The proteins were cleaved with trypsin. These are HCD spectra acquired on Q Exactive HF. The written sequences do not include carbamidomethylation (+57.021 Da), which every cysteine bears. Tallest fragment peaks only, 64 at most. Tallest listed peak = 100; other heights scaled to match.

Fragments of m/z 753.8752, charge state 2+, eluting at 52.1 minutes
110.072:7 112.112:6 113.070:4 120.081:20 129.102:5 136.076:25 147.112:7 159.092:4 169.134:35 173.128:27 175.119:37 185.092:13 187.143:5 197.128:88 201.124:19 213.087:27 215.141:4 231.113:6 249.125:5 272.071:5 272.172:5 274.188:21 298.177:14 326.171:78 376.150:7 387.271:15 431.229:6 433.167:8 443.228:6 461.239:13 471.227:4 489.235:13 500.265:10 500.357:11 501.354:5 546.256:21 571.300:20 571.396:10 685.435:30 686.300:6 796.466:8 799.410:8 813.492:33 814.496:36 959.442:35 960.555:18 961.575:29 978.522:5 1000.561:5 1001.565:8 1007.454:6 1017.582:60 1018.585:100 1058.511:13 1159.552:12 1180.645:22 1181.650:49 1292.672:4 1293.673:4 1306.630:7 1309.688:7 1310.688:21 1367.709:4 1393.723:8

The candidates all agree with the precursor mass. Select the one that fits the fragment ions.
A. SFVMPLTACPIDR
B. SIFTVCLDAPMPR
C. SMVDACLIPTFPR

B, which is SIFTVCLDAPMPR. b and y ions matched to peaks: 2 for A, 10 for B and 3 for C.

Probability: 99%
Interpreted peaks: [(120.081, "immonium F"), (173.128, "a2+"), (175.119, "y1+"), (201.124, "b2+"), (272.172, "y2+"), (431.229, "b4-H2O+"), (500.265, "y4+"), (571.300, "y5+"), (799.410, "y7+"), (959.442, "y8+"), (1058.511, "y9+"), (1159.552, "y10+"), (1306.630, "y11+")]